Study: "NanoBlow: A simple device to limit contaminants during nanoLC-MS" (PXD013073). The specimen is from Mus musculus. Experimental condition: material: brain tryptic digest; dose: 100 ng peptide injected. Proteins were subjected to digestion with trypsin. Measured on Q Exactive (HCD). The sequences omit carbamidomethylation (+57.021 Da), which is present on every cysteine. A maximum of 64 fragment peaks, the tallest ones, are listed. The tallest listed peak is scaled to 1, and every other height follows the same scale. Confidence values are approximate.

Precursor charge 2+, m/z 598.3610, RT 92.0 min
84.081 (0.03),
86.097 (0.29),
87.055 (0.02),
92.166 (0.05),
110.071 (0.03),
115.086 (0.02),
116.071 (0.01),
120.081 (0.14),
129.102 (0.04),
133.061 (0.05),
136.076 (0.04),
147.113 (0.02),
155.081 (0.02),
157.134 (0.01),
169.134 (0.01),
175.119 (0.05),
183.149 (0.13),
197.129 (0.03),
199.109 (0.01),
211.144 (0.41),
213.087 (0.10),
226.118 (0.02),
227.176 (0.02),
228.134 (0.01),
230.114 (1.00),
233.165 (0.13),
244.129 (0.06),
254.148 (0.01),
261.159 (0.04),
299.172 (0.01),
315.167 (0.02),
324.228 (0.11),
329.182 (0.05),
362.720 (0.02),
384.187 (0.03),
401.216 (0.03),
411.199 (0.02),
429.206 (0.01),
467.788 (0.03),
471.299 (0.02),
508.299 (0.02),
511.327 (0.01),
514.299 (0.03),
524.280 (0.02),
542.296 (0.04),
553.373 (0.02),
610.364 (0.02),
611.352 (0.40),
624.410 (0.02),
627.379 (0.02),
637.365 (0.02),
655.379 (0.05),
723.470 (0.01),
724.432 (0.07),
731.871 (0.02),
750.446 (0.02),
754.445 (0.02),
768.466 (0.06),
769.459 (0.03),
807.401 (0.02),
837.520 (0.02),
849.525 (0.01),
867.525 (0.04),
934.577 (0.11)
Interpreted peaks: 86.097 (immonium L/I); 87.055 (immonium N); 133.061 (y1); 169.134 (int(VP-CO)); 197.129 (int(VP)); 213.087 (y2-NH3); 226.118 (b3-H2O); 227.176 (int(IL)); 228.134 (int(GVA)); 230.114 (y2); 244.129 (b3); 299.172 (int(AGGI)); 315.167 (b4); 329.182 (y3); 401.216 (a6); 411.199 (b6-H2O); 429.206 (b6); 514.299 (a7); 524.280 (b7-H2O); 542.296 (b7); 627.379 (a8); 637.365 (b8-H2O); 655.379 (b8); 750.446 (b9-H2O); 768.466 (b9); 849.525 (b10-H2O); 867.525 (b10)
Call: SGVAGGILLVVPN (confident)
Modifications: none
Elemental formula: C54H94N14O16
Bond coverage: 9 of 12
Protein: Glutaminase kidney isoform, mitochondrial (Gls, D3Z7P3)
Location: 487-499
Taxon: Mus musculus
Observed mass: 1194.707 Da
Residues whose order the peaks leave open: S1-V3